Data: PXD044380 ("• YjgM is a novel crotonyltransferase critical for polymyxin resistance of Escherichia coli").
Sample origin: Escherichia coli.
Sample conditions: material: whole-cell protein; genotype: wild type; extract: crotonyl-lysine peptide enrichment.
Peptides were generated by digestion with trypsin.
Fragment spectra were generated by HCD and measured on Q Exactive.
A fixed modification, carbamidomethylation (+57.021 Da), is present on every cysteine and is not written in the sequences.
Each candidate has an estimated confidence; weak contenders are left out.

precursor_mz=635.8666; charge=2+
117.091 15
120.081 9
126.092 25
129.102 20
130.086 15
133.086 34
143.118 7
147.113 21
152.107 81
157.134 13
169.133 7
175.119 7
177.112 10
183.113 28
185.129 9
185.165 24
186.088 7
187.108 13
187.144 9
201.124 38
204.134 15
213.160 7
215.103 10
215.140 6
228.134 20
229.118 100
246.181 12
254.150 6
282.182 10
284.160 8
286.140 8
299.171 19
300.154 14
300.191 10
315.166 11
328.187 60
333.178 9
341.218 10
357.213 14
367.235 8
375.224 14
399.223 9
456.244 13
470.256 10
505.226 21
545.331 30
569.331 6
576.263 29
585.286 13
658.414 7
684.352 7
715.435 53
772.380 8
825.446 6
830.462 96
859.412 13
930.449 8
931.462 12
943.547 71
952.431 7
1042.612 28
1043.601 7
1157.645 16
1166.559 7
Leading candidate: LDVLDGLK[+42.0106]EVK [fairly confident, 90%]
Mods: acetylation on K8
Elemental formula: C57H99N13O19
Theoretical neutral mass: 1269.7180 Da
Precursor mass error: +0.5 ppm
Share of listed intensity explained: 60%
Backbone bonds with an ion: 10 of 10
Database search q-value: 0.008
From protein: Adenylosuccinate synthetase (purA, P0A7D6)
Precursor neutral mass: 1269.719 Da
Order taken from the database: none
Labelled peaks:
126.092 imm. K(ac)-NH3
129.102 y1-H2O+
130.086 y1-NH3+
143.118 imm. K(ac)
147.113 y1+
185.165 int(VL-CO)
187.108 int(DV-CO)
201.124 a2+
213.160 int(VL)
215.103 int(DV)
229.118 b2+
246.181 y2+
286.140 int(LDG)
300.154 int(K[+42.0106]E)
300.191 a3+
328.187 b3+
341.218 int(GLK[+42.0106])
357.213 y3-H2O+
375.224 y3+
399.223 int(K[+42.0106]EV)
456.244 int(DGLK[+42.0106])
545.331 y4+
658.414 y5+
715.435 y6+
830.462 y7+
943.547 y8+
1042.612 y9+
1157.645 y10+